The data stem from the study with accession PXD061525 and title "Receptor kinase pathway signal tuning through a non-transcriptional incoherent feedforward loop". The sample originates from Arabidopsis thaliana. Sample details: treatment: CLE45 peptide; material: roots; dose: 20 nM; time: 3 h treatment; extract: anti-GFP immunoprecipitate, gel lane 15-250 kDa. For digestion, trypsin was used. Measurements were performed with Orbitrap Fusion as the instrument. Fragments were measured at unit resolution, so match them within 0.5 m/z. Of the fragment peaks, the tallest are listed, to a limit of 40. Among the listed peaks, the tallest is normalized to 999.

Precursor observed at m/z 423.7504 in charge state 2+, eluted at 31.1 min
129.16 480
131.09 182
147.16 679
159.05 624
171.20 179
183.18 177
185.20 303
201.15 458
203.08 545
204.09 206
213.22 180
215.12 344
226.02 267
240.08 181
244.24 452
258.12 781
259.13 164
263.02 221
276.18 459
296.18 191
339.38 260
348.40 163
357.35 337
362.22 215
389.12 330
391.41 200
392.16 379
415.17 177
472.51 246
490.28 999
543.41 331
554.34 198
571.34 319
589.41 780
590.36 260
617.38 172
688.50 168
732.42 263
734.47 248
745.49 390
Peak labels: y1 +K = 147.16 | y2 +E = 276.18 | y3 +I = 389.12 | y4 +T = 490.28 | y5 +V = 589.41 | y6 +V = 688.50 | y7 +G = 745.49 | b2 +TG = 159.05 | b3 +V = 258.12 | b4 +V = 357.35 | b6 +TI = 571.34 | y1-H2O = 129.16 | b3-H2O = 240.08 | a2 = 131.09 | y5 M+1 = 590.36
Proposed sequence: TGVVTIEK (near certain)
Calculated mass: 845.4858 Da; Backbone bonds with an ion: 7 of 7; Precursor neutral mass: 845.486 Da